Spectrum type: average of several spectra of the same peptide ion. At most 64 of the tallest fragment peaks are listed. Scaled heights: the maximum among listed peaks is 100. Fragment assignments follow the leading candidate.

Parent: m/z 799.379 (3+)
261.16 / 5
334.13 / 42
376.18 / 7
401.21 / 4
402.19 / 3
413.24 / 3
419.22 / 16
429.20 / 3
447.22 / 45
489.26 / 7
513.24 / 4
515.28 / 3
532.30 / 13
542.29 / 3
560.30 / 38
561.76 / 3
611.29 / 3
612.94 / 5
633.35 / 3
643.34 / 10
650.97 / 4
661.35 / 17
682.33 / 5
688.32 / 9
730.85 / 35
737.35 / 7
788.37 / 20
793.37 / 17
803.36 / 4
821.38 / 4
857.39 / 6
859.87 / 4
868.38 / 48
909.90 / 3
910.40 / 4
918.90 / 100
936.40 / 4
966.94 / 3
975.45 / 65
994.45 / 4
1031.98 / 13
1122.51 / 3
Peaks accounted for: int. FL at 261.16 | b3 at 334.13 | int. DFL at 376.18 | a4 at 419.22 | y7 2+ at 429.20 | b4 at 447.22 | int. DFLL at 489.26 | y4 at 513.24 | a5 at 532.30 | b5-H2O at 542.29 | b5 at 560.30 | y9 2+ at 561.76 | y10 2+ at 611.29 | a6 at 633.35 | b6-H2O at 643.34 | b6 at 661.35 | y12 2+ at 682.33 | y18 3+ at 688.32 | y13 2+ at 730.85 | y19 3+ at 737.35 | y14 2+ at 788.37 | precursor-H2O 3+ at 793.37 | b7-H2O at 803.36 | b7 at 821.38 | y7 at 857.39 | y15-NH3 2+ at 859.87 | y15 2+ at 868.38 | y16-H2O 2+ at 909.90 | y16-NH3 2+ at 910.40 | y16 2+ at 918.90 | b8 at 936.40 | y17-NH3 2+ at 966.94 | y17 2+ at 975.45 | y8 at 994.45 | y18 2+ at 1031.98 | y9 at 1122.51
Peptide candidates:
#1 ADFLLTC[Carbamidomethyl]DPAAVQHC[Carbamidomethyl]LASNHR, firm
Elemental formula: C101H158N32O32S2; Theoretical neutral mass: 2395.1161 Da; Intensity explained: 96%; Bonds covered: 13 of 20

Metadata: The sample derives from Zea mays. Method used for fragmentation: CID.